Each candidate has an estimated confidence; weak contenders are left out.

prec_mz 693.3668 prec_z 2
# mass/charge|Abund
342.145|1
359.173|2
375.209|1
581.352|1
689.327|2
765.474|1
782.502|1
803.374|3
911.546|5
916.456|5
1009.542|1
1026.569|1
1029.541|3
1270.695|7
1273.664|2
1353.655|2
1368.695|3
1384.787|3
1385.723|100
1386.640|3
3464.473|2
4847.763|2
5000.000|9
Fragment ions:
* 782.502 = y7
* 911.546 = y8
* 1026.569 = y9
* 1270.695 = y11
* 581.352 = y5-NH3
* 765.474 = y7-NH3
* 1009.542 = y9-NH3
* 342.145 = b3-H2O
* 1385.723 = prec
Shortlist:
1) DMIDEALLRPGR, probability 0.90
Mods: none
Calculated mass: 1384.7133 Da
Mass error: +4.2 ppm
Intensity explained: 75%
Bonds covered: 4 of 11
Neutral mass: 1384.719 Da

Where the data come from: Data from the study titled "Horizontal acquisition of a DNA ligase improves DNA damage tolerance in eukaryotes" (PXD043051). The biological source of the sample is Adineta vaga. Conditions of this sample: material: whole animal soluble protein extract. Peptides were produced with trypsin as the protease. Acquisition was done on timsTOF Pro.